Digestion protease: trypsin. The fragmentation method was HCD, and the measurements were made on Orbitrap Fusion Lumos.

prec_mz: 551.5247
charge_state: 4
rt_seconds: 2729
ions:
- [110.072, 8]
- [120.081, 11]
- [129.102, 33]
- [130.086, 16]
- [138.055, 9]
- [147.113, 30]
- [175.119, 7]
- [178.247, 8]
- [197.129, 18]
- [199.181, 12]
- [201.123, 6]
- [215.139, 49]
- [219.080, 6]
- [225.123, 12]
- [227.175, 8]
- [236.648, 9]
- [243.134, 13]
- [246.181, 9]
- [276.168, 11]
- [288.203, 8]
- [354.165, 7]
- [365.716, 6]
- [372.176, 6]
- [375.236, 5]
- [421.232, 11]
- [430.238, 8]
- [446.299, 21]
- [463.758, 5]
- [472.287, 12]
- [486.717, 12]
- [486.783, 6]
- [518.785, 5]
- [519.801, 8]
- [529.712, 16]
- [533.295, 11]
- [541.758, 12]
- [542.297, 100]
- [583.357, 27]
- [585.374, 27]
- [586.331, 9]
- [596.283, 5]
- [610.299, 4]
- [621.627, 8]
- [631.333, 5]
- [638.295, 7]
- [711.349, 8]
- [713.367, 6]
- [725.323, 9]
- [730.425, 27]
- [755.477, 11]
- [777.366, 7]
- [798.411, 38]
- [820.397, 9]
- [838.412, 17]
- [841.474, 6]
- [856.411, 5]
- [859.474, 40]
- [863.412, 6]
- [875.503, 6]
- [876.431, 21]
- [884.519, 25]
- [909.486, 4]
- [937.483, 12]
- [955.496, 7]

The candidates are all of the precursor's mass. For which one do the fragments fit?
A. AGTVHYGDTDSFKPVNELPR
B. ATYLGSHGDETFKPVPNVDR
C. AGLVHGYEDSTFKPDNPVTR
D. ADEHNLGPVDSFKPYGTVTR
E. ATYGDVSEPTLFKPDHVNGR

Candidate C: AGLVHGYEDSTFKPDNPVTR. Matched fragment ions of the b and y series: 2 for A, 2 for B, 13 for C, 6 for D and 2 for E.

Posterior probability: 99%
Peak assignments: {"175.119": "y1", "276.168": "y2", "375.236": "y3", "472.287": "y4", "236.648": "y4^2", "586.331": "y5", "798.411": "y7", "463.758": "y8^2", "631.333": "y11^2", "863.412": "y15^2", "621.627": "y16^3", "711.349": "y19^3", "610.299": "b17^3", "909.486": "y8-NH3", "110.072": "H immonium", "120.081": "F immonium"}
Probably co-isolated: ELEFHSLVK [z=2] - y1 147.113, b2 243.134, y2 246.181, b3 372.176, y4 446.299, y5 583.357, y6 730.425, y7 859.474, b8 955.496